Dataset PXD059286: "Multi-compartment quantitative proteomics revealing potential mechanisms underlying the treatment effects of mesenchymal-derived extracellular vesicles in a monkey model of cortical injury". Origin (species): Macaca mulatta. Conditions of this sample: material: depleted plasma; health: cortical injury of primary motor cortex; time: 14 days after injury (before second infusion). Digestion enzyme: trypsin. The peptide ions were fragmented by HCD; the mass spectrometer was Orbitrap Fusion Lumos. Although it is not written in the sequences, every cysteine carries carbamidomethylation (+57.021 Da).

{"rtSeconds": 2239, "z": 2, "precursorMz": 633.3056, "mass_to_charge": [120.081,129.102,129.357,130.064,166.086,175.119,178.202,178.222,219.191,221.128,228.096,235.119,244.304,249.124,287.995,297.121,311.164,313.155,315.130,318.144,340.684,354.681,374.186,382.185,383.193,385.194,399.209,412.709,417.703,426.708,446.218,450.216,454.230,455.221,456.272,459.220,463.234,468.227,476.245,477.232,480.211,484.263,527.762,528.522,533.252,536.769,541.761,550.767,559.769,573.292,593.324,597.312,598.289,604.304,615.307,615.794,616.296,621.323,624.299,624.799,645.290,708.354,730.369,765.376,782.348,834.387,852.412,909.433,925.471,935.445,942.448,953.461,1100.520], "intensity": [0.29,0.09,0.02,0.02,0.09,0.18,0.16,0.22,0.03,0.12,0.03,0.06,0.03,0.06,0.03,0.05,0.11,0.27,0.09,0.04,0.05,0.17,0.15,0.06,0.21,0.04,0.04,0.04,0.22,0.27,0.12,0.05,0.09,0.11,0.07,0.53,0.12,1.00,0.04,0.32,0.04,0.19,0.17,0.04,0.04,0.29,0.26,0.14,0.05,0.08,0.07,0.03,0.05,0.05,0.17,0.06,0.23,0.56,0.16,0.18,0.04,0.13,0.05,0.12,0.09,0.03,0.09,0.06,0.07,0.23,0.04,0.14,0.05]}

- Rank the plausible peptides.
  NRNVHSGSTFF 0.99

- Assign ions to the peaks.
  120.081 [F immonium]; 166.086 [y1]; 221.128 [TF-CO internal]; 249.124 [TF internal]; 311.164 [b5^2+]; 313.155 [y2]; 354.681 [b6^2+]; 374.186 [b7-H2O^2+]; 383.193 [b7^2+]; 385.194 [b3]; 417.703 [b8-H2O^2+]; 426.708 [b8^2+]; 456.272 [a4]; 468.227 [b9-H2O^2+]; 477.232 [b9^2+]; 484.263 [b4]; 541.761 [b10-H2O^2+]; 550.767 [b10^2+]; 593.324 [a5]; 621.323 [b5]; 624.299 [precursor-H2O^2+]; 624.799 [precursor-NH3^2+]; 645.290 [y6]; 708.354 [b6]; 765.376 [b7]; 782.348 [y7]; 852.412 [b8]; 935.445 [b9-H2O]; 953.461 [b9]; 1100.520 [b10]

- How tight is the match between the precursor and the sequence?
  Since the calculated m/z is 633.3047, the error works out to +1.4 ppm.

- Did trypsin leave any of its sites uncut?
  Total missed: 1 (after R2).